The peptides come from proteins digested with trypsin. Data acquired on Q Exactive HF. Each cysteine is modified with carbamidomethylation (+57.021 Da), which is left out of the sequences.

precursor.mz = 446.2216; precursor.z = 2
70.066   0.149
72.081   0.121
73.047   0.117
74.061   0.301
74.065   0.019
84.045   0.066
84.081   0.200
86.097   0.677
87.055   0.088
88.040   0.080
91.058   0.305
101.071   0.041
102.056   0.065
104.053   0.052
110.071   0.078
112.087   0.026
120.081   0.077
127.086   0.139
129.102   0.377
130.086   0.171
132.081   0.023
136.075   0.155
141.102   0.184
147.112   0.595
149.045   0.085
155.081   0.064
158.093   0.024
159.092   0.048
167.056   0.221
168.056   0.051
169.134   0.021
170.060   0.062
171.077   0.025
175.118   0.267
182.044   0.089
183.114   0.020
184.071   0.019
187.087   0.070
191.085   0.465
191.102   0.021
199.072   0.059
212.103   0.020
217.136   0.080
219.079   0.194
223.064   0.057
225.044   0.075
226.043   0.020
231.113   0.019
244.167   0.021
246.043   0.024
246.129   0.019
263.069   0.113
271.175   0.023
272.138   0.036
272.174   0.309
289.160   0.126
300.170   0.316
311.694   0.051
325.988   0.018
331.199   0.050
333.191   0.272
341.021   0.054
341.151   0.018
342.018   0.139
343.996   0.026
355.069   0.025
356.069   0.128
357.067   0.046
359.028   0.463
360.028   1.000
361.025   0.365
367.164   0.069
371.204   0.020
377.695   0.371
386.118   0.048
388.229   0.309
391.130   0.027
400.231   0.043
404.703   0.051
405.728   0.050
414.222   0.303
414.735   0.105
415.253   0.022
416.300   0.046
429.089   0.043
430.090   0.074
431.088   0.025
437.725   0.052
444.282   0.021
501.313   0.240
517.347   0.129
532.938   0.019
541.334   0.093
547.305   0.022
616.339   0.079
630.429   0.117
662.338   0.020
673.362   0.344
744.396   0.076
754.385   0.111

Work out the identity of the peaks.
72.081 = imm. V; 86.097 = imm. L/I; 87.055 = imm. N; 88.040 = imm. D; 104.053 = imm. M; 112.087 = imm. R-NH3; 155.081 = b2-CH4SO; 158.093 = y1-NH3; 175.118 = y1; 191.085 = a2; 212.103 = b3-CH4SO; 219.079 = b2; 289.160 = y2; 371.204 = y3-NH3; 388.229 = y3; 391.130 = b4; 414.222 = precursor-CH4SO^2; 501.313 = y4; 616.339 = y5; 673.362 = y6; 744.396 = y7

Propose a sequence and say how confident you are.
M(ox)AGDIVNR (99%)

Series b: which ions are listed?
b2 and b4.